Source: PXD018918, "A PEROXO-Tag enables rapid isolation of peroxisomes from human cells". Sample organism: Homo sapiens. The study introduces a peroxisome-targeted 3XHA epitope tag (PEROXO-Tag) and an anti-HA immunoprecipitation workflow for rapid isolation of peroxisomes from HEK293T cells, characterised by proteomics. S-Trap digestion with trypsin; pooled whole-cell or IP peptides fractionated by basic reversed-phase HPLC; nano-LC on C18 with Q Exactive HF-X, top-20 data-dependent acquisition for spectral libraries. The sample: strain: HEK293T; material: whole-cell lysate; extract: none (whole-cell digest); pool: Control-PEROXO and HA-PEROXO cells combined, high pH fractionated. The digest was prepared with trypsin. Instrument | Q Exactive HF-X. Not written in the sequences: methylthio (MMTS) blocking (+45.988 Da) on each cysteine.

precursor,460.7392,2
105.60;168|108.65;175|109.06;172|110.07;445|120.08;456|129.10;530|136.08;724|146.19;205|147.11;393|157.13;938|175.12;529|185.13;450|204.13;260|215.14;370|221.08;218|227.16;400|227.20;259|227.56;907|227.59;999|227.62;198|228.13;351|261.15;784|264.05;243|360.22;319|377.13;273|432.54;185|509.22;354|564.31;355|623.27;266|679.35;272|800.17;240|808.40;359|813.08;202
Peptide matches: {"LALNCVGGK": "99%"}
Mods: only the fixed ones
Monoisotopic mass: 919.4619 Da
Error: +2.1 ppm
Share of listed intensity explained: 35%
Bond coverage: 7 of 8
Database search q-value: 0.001
Protein's organism: Homo sapiens
Neutral mass: 919.464 Da
Order not shown by the fragments: L1-A2
Fragment assignments: 147.11 -> y1, 204.13 -> y2, 261.15 -> y3, 360.22 -> y4, 509.22 -> y5, 623.27 -> y6, 185.13 -> b2, 129.10 -> y1-H2O, 157.13 -> a2, 377.13 -> internal-LNC